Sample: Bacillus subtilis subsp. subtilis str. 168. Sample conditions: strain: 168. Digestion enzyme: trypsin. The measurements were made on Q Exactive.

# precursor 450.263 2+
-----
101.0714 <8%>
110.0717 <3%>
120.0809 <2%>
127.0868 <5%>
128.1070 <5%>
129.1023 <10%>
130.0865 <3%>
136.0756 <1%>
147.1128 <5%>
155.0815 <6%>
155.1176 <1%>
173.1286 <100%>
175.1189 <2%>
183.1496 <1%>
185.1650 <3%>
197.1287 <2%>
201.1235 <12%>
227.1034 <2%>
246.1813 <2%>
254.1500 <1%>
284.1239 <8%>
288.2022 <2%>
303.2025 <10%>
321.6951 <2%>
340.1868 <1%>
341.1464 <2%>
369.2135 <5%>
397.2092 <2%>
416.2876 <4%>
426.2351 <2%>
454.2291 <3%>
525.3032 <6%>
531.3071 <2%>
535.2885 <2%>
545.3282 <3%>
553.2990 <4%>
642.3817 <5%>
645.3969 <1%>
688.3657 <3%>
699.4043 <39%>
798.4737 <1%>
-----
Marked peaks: none
Candidate sequences: no confident match